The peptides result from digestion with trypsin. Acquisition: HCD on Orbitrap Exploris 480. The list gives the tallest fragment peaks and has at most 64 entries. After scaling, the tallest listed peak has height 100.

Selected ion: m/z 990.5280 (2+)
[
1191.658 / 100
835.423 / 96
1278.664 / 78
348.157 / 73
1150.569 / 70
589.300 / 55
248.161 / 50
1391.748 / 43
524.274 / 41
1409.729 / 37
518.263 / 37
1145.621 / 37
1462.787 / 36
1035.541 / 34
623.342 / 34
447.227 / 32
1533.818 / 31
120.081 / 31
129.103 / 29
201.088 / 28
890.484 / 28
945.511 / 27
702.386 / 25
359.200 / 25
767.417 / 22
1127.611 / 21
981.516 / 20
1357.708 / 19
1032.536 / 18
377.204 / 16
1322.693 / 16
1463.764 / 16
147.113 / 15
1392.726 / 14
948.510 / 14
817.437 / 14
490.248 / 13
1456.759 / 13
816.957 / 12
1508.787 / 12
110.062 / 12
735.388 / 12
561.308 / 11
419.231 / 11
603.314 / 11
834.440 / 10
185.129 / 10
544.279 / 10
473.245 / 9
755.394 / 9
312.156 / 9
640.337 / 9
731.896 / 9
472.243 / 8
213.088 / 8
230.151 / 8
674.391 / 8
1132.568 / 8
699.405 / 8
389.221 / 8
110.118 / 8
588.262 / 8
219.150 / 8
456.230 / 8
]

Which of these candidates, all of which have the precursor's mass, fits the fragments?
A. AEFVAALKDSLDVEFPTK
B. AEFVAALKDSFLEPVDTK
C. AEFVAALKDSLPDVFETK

Which one? C, AEFVAALKDSLPDVFETK.

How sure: near certain
Labelled peaks: 835.423 = y7, 1278.664 = y11, 348.157 = b3, 1150.569 = y10, 589.300 = b6, 248.161 = y2, 1391.748 = y12, 524.274 = y4, 518.263 = b5, 1145.621 = b11, 1462.787 = y13, 1035.541 = y9, 623.342 = y5, 447.227 = b4, 1533.818 = y14, 120.081 = imm. F, 129.103 = y1-H2O, 201.088 = b2, 890.484 = y16++, 945.511 = b9, 702.386 = b7, 767.417 = y14++, 1127.611 = b11-H2O, 981.516 = parent-H2O++, 1357.708 = b13, 1032.536 = b10, 377.204 = y3, 147.113 = y1, 948.510 = y8, 816.957 = y15++, 561.308 = a6, 419.231 = a4, 312.156 = internal-PDV, 731.896 = y13++, 213.088 = internal-PD, 230.151 = y2-H2O, 674.391 = a7, 1132.568 = y10-H2O, 389.221 = internal-FVAA
Looks chimeric with: AIASEVSMPFIVYNVPSR [z=2] - 185.129 = b2, 472.243 = b5, 1191.658 = y10, 1322.693 = y11, 1409.729 = y12